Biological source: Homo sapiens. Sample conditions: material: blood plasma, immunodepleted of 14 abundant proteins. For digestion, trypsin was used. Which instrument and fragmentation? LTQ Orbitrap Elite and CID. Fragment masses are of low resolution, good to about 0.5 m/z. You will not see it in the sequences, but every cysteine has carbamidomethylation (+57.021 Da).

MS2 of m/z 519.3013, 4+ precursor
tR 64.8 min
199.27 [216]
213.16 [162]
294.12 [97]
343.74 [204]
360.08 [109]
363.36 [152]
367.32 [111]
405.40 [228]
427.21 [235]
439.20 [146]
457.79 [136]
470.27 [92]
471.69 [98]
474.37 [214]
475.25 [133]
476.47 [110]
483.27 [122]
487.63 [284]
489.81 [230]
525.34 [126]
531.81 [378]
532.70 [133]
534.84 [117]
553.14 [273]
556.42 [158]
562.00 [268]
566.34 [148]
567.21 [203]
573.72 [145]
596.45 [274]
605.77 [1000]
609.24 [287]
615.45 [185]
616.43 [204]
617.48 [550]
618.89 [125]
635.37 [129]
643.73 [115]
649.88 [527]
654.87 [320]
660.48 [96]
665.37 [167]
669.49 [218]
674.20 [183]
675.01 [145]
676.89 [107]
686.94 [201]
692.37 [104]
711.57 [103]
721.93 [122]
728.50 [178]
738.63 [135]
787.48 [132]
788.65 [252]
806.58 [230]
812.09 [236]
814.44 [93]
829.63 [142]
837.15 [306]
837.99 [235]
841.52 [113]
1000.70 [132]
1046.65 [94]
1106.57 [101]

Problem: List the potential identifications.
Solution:
  KCLVNLIEKVASYGVKPR, 99%

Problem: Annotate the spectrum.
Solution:
483.27  b4-H2O
556.42  y5
615.45  b5
617.48  y11++
674.20  y12++
728.50  b6
787.48  y14++
788.65  b14++
806.58  y7
837.15  y15++
841.52  b7

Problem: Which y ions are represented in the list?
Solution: y5, y7, y11, y12, y14 and y15.